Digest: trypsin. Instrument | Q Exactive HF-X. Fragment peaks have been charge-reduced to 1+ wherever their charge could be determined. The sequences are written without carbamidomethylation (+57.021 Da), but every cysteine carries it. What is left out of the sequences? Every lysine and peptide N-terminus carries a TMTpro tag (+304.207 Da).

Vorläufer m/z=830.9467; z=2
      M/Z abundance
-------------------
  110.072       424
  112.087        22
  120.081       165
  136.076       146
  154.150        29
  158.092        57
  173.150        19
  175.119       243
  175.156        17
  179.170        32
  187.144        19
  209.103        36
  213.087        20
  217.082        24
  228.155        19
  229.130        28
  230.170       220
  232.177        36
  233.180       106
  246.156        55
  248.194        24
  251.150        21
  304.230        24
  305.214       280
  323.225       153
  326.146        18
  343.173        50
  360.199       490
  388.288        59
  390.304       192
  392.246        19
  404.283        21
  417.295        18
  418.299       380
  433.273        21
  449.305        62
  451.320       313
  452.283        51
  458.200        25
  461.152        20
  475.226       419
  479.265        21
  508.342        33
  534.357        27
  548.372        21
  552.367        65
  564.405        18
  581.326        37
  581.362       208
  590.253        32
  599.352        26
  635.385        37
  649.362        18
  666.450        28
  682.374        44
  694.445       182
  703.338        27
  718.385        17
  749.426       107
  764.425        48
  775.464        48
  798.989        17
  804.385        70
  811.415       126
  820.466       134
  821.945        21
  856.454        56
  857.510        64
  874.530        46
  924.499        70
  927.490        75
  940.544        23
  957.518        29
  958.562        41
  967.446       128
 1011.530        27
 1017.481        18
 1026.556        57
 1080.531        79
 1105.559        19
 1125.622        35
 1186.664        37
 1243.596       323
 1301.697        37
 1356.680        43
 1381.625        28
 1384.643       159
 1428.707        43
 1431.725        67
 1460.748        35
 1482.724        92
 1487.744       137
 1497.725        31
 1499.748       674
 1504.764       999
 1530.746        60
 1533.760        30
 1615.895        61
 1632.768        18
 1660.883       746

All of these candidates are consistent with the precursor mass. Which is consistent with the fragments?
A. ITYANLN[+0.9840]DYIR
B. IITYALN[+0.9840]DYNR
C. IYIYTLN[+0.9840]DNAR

C, i.e. IYIYTLN[+0.9840]DNAR. Tally of matched b and y ions: 3 for A, 3 for B and 17 for C.

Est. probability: 0.99
Marked peaks: 112.087 is Imm-R-NH3, 136.076 is Imm-Y, 158.092 is y1-NH3, 175.119 is y1, 229.130 is y2-NH3, 246.156 is y2, 305.214 is tag ion, 343.173 is y3-NH3, 360.199 is y3, 390.304 is a1, 418.299 is b1, 458.200 is y4-NH3, 475.226 is y4, 581.362 is b2, 590.253 is y5, 666.450 is a3, 694.445 is b3, 703.338 is y6, 804.385 is y7, 821.945 is precursor-H2O²⁺, 857.510 is b4, 940.544 is b5-H2O, 958.562 is b5, 967.446 is y8, 1080.531 is y9, 1186.664 is b7, 1243.596 is y10, 1301.697 is b8, 1660.883 is precursor